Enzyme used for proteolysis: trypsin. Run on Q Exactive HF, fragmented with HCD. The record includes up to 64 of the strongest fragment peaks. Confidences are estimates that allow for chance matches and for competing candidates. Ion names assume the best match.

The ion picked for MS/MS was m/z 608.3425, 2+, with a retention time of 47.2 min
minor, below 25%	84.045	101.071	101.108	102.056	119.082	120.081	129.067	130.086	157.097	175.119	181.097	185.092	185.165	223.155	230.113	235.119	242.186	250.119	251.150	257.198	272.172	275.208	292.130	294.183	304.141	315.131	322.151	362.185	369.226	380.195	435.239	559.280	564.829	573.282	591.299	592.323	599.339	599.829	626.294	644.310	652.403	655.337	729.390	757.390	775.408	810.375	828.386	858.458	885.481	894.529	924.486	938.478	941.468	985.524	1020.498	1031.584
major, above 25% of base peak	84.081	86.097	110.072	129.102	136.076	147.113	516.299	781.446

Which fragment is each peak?
147.113,y1 +K
275.208,y2 +K
652.403,y5 +TYL
781.446,y6 +E
894.529,y7 +I
1031.584,y8 +H
516.299,y8^2
564.829,y9^2 +P
185.092,b2 +SP
322.151,b3 +H
435.239,b4 +I
828.386,b7 +ETY
941.468,b8 +L
129.102,y1-H2O
130.086,y1-NH3
257.198,y2-H2O
304.141,b3-H2O
810.375,b7-H2O
157.097,a2
599.339,prec-H2O^2
599.829,prec-NH3^2
223.155,internal HI-CO
235.119,internal PH
242.186,internal LK
251.150,internal HI
362.185,internal HIE-H2O
380.195,internal HIE
84.045,Imm-E-H2O
84.081,Imm-K-NH3
86.097,Imm-L/I
101.108,Imm-K
102.056,Imm-E
110.072,Imm-H
136.076,Imm-Y

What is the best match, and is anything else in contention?
* SPHIETYLKK (0.99)